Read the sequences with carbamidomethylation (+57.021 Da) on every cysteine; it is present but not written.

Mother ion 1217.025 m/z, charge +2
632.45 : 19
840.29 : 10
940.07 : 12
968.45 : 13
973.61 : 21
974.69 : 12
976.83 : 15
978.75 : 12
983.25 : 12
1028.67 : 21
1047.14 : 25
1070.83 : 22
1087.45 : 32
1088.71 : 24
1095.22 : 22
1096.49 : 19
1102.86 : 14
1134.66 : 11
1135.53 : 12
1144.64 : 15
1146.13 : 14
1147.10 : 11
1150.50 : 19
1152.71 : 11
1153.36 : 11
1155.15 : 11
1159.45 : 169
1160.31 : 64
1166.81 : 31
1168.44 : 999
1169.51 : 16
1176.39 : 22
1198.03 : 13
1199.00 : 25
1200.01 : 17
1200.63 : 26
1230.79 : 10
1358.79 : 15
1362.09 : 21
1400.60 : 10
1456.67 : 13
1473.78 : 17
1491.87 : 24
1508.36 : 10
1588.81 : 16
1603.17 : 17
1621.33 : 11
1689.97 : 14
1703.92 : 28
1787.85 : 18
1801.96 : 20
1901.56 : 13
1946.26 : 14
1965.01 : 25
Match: IEKFQS(+79.97)EEQ(+0.98)QQTEDELQDK
Confidence in the match: 0.70
Also possible: IEKFQ(+0.98)S(+79.97)EEQQQTEDELQDK (0.15); IEKFQS(+79.97)EEQQ(+0.98)QTEDELQDK (0.10)
Precursor neutral mass: 2432.035 Da
Peak identities, assuming the first:
* 973.61 = b8-H3PO4
* 974.69 = b8-H3PO4 iso1
* 1047.14 = y17-H3PO4^2+
* 1088.71 = y9-NH3
* 1095.22 = b18-H3PO4^2+
* 1168.44 = p-H3PO4^2+
* 1200.63 = b9
* 1230.79 = b10-H3PO4
* 1358.79 = b11-H3PO4
* 1491.87 = y12
* 1588.81 = b13-H3PO4
* 1703.92 = b14-H3PO4
* 1801.96 = b14
* 1965.01 = y16-H3PO4

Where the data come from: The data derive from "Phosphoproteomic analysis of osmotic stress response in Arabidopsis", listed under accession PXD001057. In terms of species, the sample is from Arabidopsis thaliana. The sample: strain: Columbia-0; genotype: wild type; time: 10 d growth, 5 min treatment; medium: modified Murashige and Skoog liquid medium with 1% sucrose; extract: soluble fraction, phosphopeptides enriched by TiO2; fraction: SCX fraction 8. Instrument: LTQ Orbitrap. Fragment masses are of low resolution, good to about 0.5 m/z.